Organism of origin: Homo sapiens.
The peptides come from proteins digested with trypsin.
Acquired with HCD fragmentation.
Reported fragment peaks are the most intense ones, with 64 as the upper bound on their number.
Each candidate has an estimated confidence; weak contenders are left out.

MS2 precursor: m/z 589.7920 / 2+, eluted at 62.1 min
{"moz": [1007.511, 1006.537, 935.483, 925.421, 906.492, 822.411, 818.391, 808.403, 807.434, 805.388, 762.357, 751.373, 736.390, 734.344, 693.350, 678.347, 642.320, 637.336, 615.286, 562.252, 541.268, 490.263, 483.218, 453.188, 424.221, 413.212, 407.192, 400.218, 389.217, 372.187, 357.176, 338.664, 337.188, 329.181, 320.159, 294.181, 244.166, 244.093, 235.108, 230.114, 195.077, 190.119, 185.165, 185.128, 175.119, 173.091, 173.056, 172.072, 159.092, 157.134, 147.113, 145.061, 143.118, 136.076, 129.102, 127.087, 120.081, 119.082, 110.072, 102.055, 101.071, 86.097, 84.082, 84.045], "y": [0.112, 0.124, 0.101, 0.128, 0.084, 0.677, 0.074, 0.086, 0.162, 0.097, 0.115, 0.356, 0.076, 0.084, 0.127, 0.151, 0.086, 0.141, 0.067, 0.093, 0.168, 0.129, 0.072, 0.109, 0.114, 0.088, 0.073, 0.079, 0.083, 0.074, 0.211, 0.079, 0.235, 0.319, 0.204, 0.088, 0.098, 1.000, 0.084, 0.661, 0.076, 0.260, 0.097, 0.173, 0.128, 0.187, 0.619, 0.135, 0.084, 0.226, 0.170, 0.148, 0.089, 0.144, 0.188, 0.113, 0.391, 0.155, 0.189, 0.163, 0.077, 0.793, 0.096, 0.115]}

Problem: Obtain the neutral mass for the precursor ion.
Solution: 1177.569 Da, the result of (m/z minus 1.00728) times 2.

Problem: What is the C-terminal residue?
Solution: Lysine [K].

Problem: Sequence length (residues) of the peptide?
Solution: 10 residues in total.

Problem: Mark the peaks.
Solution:
84.045	immonium E-H2O
84.082	immonium K-NH3
86.097	immonium L/I
101.071	immonium Q
102.055	immonium E
120.081	immonium F
129.102	y1-H2O
145.061	a1
147.113	y1
157.134	int. AI-CO
173.056	b1
185.128	int. AI
244.093	b2
329.181	a3
357.176	b3
372.187	y3-NH3
389.217	y3
490.263	y4
637.336	y5
734.344	y6-NH3
751.373	y6
805.388	y7-NH3
822.411	y7
1006.537	y9

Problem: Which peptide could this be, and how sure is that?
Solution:
* [Carbamyl]-EAIANFTNQK (99%)

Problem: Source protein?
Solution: BMP-2-inducible protein kinase (BMP2K, Q9NSY1), residues 604 to 613.

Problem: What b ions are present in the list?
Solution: b1, b2 and b3.

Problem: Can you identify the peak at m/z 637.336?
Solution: The peak at m/z 637.336 belongs to y5, i.e. the last 5 residues (FTNQK), charge 1+.

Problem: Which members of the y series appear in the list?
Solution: y1, y3, y4, y5, y6, y7 and y9.